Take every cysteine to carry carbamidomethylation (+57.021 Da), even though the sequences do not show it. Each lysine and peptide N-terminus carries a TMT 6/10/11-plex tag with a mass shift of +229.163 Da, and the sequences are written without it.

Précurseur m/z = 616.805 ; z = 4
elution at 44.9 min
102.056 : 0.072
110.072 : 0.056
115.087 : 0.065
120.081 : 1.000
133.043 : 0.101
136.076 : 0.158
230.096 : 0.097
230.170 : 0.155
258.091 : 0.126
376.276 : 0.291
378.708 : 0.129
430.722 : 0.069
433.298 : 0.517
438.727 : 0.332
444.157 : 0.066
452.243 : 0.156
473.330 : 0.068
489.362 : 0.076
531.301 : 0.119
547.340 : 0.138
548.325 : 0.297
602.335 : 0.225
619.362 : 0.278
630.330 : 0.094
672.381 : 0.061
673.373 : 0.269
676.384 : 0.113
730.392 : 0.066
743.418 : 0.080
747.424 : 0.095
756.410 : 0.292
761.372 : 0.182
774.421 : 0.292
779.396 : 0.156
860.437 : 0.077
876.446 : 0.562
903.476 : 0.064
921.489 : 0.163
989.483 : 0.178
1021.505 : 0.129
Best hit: ETAAATFFSSSCVPCADGK
Certainty: very high, 99%
Next best: none in contention
Modified residues: only the fixed ones | Monoisotopic mass: 2463.1816 Da | Explained intensity: 73% | Cleavages seen: 11 of 18 | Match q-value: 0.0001 | Order not fixed by the main ion series: E1-A3, F8-V13
Matched peaks:
  376.28 y1
  433.30 y2
  548.33 y3
  619.36 y4
  779.40 y5
  876.45 y6
  438.73 y6^2
  531.30 b3
  602.34 b4
  673.37 b5
  774.42 b6
  921.49 b7
  756.41 b6-H2O
  903.48 b7-H2O
  230.10 int. PC-CO
  258.09 int. PC
  444.16 int. PCAD
  102.06 imm E
  120.08 imm F
  133.04 imm C(cam)
  230.17 cleaved tag

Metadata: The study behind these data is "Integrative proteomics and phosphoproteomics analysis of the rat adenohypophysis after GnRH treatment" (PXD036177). Sample organism: Rattus norvegicus. Recorded for this sample: material: adenohypophysis; multiplexed conditions: negative control and GnRH (gonadorelin) treated. Digestion protease: trypsin. Precursors were fragmented using HCD; instrument: Q Exactive HF.